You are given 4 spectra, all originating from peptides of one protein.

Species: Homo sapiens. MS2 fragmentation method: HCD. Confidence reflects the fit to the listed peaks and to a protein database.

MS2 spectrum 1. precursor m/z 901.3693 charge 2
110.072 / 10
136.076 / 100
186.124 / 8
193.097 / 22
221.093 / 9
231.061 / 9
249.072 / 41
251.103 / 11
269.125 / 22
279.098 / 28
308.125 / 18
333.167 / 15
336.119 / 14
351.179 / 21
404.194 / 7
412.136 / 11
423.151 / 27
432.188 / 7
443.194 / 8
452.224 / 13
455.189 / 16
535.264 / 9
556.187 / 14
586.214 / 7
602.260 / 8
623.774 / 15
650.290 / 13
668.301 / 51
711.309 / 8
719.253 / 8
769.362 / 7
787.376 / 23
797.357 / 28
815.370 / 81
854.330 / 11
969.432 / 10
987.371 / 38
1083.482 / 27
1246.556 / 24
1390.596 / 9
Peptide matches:
1. NVHTTDFPGNYSGYDD | 99%
Fragment annotation: 110.072 = H immonium, 136.076 = Y immonium, 186.124 = a2, 193.097 = int(GY-CO), 221.093 = int(GY), 231.061 = y2-H2O, 249.072 = y2, 251.103 = int(YS), 269.125 = int(PGN), 279.098 = int(YD), 308.125 = int(YSG), 333.167 = b3-H2O, 336.119 = int(GYD), 351.179 = b3, 412.136 = y3, 423.151 = int(SGYD), 432.188 = int(PGNY), 452.224 = b4, 455.189 = int(HTTD), 535.264 = b5-H2O, 556.187 = y5, 623.774 = b11(2+), 650.290 = b6-H2O, 668.301 = b6, 719.253 = y6, 787.376 = a7, 797.357 = b7-H2O, 815.370 = b7, 969.432 = b9, 987.371 = y9, 1083.482 = b10, 1246.556 = b11, 1390.596 = b13

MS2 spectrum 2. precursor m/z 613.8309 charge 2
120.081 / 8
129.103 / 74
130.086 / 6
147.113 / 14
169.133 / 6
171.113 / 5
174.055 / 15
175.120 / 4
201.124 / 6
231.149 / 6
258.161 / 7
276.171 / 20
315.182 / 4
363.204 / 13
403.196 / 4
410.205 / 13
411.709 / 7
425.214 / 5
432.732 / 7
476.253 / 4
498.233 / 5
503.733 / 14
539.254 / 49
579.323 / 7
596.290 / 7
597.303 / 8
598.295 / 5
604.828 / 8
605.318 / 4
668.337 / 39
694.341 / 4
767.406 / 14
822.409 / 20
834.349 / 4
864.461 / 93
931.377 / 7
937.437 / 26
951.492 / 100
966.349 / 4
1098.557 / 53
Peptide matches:
1. KFSPVATASYR | 99%
Fragment annotation: 120.081 = F immonium, 171.113 = int(VA), 175.120 = y1, 258.161 = b2-H2O, 276.171 = b2, 363.204 = b3, 425.214 = y3, 432.732 = y8(2+), 476.253 = y9(2+), 597.303 = y5, 604.828 = p-H2O(2+), 605.318 = p-NH3(2+), 668.337 = y6, 767.406 = y7, 864.461 = y8, 951.492 = y9, 1098.557 = y10

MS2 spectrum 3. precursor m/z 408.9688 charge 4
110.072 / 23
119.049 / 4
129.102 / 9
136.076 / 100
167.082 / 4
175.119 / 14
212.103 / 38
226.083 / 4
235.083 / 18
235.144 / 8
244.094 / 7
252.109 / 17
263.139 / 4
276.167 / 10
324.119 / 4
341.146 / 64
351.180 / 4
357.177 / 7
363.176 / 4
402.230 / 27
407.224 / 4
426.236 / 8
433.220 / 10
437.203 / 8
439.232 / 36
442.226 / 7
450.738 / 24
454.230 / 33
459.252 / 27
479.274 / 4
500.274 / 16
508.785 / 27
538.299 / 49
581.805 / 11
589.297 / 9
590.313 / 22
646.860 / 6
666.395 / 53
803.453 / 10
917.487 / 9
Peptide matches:
1. PNELYVNHKVYTR | 99%
Fragment annotation: 110.072 = H immonium, 136.076 = Y immonium, 175.119 = y1, 212.103 = b2, 226.083 = int(NE-H2O), 235.144 = int(YV-CO), 244.094 = int(NE), 252.109 = int(NH), 263.139 = int(YV), 276.167 = y2, 324.119 = b3-NH3, 341.146 = b3, 351.180 = int(VNH), 357.177 = int(NEL), 402.230 = y6(2+), 426.236 = a4, 437.203 = b4-NH3, 439.232 = y3, 450.738 = y7-NH3(2+), 454.230 = b4, 459.252 = y7(2+), 479.274 = int(VNHK), 500.274 = y8-NH3(2+), 508.785 = y8(2+), 538.299 = y4, 581.805 = y9-NH3(2+), 590.313 = y9(2+), 646.860 = y10(2+), 666.395 = y5, 803.453 = y6

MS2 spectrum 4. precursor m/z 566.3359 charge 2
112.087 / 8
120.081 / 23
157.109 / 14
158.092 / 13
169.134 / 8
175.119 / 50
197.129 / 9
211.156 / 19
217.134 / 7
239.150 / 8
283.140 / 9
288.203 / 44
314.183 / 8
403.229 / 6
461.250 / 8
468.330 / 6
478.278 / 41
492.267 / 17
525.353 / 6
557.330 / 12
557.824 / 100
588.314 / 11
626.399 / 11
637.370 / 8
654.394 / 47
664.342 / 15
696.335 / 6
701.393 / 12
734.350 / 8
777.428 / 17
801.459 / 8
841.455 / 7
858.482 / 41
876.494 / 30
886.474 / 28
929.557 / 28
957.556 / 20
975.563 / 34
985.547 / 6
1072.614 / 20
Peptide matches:
1. RVVLGEFGVR | 99%
Fragment annotation: 112.087 = R-NH3 immonium, 120.081 = F immonium, 157.109 = y1-H2O, 158.092 = y1-NH3, 175.119 = y1, 239.150 = b2-NH3, 314.183 = y3-NH3, 461.250 = y4-NH3, 468.330 = b4, 478.278 = y4, 525.353 = b5, 557.330 = p-H2O(2+), 557.824 = p-NH3(2+), 626.399 = a6, 637.370 = b6-NH3, 654.394 = b6, 664.342 = y6, 777.428 = y7, 801.459 = b7, 841.455 = b8-NH3, 858.482 = b8, 876.494 = y8, 929.557 = a9, 957.556 = b9, 975.563 = y9

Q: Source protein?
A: DNA-directed RNA polymerases I and III subunit RPAC1 (POLR1C, O15160).

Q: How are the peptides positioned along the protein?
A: RVVLGEFGVR (13-22), NVHTTDFPGNYSGYDD (23-38), PNELYVNHKVYTR (159-171), KFSPVATASYR (224-234).

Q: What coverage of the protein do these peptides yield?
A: The peptides include 50 of the 346 residues of the protein (14%).